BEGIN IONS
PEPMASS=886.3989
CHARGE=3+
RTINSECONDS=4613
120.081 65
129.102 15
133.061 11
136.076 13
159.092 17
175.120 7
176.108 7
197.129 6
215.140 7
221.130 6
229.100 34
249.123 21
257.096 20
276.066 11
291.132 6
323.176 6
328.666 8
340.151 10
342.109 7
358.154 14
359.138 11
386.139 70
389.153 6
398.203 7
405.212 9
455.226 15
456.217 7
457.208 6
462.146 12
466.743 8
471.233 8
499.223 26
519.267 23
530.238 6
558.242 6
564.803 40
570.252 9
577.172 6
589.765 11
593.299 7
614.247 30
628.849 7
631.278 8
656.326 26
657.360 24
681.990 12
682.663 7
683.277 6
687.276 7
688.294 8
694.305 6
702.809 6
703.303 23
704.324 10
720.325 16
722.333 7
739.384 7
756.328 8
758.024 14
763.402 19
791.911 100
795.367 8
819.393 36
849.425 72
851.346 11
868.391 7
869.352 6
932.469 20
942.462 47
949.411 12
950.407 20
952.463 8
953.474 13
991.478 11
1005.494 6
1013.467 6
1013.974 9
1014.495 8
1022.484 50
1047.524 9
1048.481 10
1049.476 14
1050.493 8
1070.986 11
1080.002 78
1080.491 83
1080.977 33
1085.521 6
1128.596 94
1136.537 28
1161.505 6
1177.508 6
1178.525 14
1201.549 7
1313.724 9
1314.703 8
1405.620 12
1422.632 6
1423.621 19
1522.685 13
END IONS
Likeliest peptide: C[Pyro-carbamidomethyl]IELDC[Carbamidomethyl]WDGPDGKPVIYHGWTR
P(correct): 75%
Next best: anything else [25%]
Matched peaks:
136.076: immonium Y
159.092: immonium W
175.120: y1
197.129: int PV
229.100: a2
257.096: b2
276.066: int DC[Carbamidomethyl]
328.666: y5^2
358.154: int YHG
359.138: int WDG
386.139: b3
389.153: int LDC[Carbamidomethyl]
398.203: int PDGK
462.146: int DC[Carbamidomethyl]W
466.743: y7^2
471.233: int IYHG
499.223: b4
519.267: y4
564.803: y9^2
577.172: int DC[Carbamidomethyl]WD
614.247: b5
628.849: y10^2
656.326: y5
657.360: y11^2
758.024: y19^3
763.402: y13^2
791.911: y14^2
819.393: y6
849.425: y15^2
932.469: y7
942.462: y16^2
1013.467: y17-18^2
1013.974: y17-17^2
1022.484: y17^2
1070.986: y18-18^2
1080.002: y18^2
1128.596: y9
1136.537: y19^2
1313.724: y11

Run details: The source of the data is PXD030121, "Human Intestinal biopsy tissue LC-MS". Organism: Homo sapiens. Experimental condition: material: colon biopsy tissue; clinical group: severe ulcerative colitis; treatment: none (no infliximab history). The proteins had been digested by trypsin. Instrument: Orbitrap Exploris 480 (fragmentation by HCD).